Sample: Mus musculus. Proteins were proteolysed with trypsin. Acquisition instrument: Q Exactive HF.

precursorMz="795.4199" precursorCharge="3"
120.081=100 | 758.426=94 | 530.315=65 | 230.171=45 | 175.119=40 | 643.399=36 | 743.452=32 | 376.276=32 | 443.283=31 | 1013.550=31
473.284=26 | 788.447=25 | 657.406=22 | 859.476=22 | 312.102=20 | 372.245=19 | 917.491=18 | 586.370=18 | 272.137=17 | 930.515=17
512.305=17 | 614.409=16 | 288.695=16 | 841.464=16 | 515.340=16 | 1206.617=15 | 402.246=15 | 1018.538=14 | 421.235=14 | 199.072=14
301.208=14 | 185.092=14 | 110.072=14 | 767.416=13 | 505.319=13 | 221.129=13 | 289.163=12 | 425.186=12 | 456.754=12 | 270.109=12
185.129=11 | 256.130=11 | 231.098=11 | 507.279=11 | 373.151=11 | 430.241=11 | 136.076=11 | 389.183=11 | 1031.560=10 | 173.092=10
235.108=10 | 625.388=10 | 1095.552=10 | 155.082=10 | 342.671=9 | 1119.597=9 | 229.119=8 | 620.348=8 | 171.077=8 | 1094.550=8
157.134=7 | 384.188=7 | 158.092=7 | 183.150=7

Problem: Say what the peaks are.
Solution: 120.081 (imm(F)), 155.082 (int(TA-18)), 157.134 (int(AL-28)), 158.092 (y1-17), 173.092 (int(TA)), 175.119 (y1), 185.129 (int(AL)), 229.119 (int(LD)), 230.171 (whole tag), 231.098 (int(TE)), 235.108 (int(FS)), 272.137 (y2-17), 289.163 (y2), 301.208 (b1), 372.245 (b2), 402.246 (y3), 443.283 (b3), 473.284 (y4), 512.305 (b4-18), 530.315 (b4), 586.370 (y5), 625.388 (b5-18), 643.399 (b5), 657.406 (y6), 758.426 (b6), 788.447 (y7), 841.464 (b7-18), 859.476 (b7), 917.491 (y8), 930.515 (b8), 1013.550 (b9-18), 1018.538 (y9), 1031.560 (b9), 1206.617 (y11)

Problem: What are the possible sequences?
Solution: [TMT6plex]-AAASLDTATFSTTEMALALNR (very high)

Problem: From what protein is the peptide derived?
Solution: Ryanodine receptor 1 (Ryr1, E9PZQ0), residues 2533 to 2553.

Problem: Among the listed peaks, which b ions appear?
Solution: b1, b2, b3, b4, b5, b6, b7, b8 and b9.

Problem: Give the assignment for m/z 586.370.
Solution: The signal at m/z 586.370 corresponds to y5, namely the last 5 residues (LALNR), charge 1+.

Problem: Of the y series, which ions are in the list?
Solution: y1, y2, y3, y4, y5, y6, y7, y8, y9 and y11.